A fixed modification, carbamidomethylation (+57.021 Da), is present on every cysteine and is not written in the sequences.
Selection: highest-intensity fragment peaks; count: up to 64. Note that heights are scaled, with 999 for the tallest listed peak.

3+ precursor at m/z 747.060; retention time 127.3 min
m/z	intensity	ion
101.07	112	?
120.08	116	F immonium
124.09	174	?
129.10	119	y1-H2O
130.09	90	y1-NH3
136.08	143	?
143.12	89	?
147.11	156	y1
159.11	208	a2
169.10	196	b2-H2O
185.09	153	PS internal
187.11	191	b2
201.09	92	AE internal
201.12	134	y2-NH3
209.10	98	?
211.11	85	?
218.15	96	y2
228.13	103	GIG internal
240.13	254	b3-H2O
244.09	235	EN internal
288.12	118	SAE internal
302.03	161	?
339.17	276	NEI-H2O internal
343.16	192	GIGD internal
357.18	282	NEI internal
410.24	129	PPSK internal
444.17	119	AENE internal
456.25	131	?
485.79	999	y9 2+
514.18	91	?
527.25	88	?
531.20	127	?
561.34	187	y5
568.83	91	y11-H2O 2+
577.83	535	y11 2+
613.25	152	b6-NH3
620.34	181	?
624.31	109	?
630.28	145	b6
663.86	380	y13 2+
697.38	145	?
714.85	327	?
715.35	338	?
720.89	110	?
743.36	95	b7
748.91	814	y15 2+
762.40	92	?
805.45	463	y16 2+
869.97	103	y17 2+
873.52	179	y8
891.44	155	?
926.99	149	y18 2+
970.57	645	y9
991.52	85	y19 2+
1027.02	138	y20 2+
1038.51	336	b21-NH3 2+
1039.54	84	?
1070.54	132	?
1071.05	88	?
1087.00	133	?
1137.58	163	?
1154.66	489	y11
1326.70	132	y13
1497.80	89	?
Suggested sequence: VSAENEIGIGDPSPPSKPVFAK (very strong)
Elemental formula: C100H159N25O33 | Bond coverage: 13 of 21 | Measured neutral mass: 2238.158 Da

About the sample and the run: In terms of species, the sample is from Homo sapiens. Experimental condition: run type: pooled QC; method: Q Exactive HF-X, label-free data-dependent acquisition, unfractionated. Proteolysis: trypsin. Fragmentation was done with HCD.